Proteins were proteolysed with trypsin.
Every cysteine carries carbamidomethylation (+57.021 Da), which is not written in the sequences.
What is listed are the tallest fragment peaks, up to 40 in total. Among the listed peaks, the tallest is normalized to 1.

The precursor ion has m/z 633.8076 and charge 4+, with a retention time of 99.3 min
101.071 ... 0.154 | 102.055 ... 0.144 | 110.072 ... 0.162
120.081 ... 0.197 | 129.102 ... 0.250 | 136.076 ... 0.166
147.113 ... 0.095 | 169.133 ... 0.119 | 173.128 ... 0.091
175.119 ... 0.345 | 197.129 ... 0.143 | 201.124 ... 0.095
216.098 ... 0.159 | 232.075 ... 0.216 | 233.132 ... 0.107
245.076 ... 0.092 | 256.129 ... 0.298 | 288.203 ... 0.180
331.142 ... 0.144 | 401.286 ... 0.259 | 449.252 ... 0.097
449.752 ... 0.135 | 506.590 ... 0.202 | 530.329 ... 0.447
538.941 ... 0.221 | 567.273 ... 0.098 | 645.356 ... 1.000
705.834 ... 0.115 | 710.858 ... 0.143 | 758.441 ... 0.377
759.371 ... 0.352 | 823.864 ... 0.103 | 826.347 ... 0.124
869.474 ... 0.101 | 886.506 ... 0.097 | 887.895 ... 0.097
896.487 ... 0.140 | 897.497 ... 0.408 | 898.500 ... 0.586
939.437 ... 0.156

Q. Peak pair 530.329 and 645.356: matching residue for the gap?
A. The residue matching the gap of 115.027 is aspartate (D), residue mass 115.027.

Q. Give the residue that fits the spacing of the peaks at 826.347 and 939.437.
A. It works out to 113.090, which fits leucine or isoleucine (L/I) (residue mass 113.084).

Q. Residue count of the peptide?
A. It has 22 residues.

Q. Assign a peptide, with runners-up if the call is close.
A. {"ACVVHGSDLKDM[Oxidation]TSEQLDEILR": "99%"}

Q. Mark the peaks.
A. 101.071 (Q immonium), 102.055 (E immonium), 110.072 (H immonium), 175.119 (y1+), 232.075 (b2+), 245.076 (int DE), 288.203 (y2+), 331.142 (b3+), 401.286 (y3+), 530.329 (y4+), 567.273 (b5+), 645.356 (y5+), 758.441 (y6+), 823.864 (b15++), 826.347 (b8+), 869.474 (y7-NH3+), 886.506 (y7+), 887.895 (b16++), 939.437 (b9+)